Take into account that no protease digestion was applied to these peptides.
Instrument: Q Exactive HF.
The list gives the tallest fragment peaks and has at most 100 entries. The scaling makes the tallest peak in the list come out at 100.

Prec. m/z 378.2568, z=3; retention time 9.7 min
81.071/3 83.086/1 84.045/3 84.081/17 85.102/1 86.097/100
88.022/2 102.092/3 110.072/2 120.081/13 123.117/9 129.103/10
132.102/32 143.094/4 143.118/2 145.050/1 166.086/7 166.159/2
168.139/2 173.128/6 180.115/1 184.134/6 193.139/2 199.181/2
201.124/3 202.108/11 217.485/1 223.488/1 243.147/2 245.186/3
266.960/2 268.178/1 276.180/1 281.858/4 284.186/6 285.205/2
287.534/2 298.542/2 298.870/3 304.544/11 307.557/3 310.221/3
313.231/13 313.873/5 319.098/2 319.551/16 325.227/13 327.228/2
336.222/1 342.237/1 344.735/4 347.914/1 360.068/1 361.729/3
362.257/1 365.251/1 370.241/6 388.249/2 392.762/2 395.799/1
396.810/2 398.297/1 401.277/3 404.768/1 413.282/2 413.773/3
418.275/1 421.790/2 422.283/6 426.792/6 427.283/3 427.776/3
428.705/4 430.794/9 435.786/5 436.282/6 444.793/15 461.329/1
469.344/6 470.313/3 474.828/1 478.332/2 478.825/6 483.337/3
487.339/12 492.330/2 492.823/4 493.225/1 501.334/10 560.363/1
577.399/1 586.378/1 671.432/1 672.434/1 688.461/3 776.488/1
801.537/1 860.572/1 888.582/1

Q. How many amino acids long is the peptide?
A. Peptide length = 9 residues.

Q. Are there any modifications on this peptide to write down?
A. No modification to report.

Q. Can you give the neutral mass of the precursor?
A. 1131.749 Da, i.e. (m/z − 1.00728) × 3.

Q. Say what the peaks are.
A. 132.102 -> y1 +L | 245.186 -> y2 +L | 285.205 -> b2 +KR | 560.363 -> b4 +KF | 688.461 -> b5 +K | 344.735 -> b5 2+ | 388.249 -> b6 2+ +S | 888.582 -> b7 +L | 444.793 -> b7 2+ | 501.334 -> b8 2+ +L | 268.178 -> b2-NH3 | 671.432 -> b5-NH3 | 336.222 -> b5-NH3 2+ | 435.786 -> b7-H2O 2+ | 436.282 -> b7-NH3 2+ | 492.330 -> b8-H2O 2+ | 492.823 -> b8-NH3 2+ | 173.128 -> internal SL-CO | 201.124 -> internal SL | 84.081 -> immonium K-NH3 | 86.097 -> immonium L/I | 120.081 -> immonium F

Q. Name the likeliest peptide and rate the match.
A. KRKFKSLLL
Assignment confidence: 99%

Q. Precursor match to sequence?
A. Referenced to the computed m/z of 378.2570, the error is -0.6 ppm.

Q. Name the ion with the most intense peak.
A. The signal at m/z 86.097 is annotated immonium L/I: the immonium ion of leucine or isoleucine.

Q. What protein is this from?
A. Two pore channel protein 1 (TPCN1, Q9ULQ1), residues 328 to 336.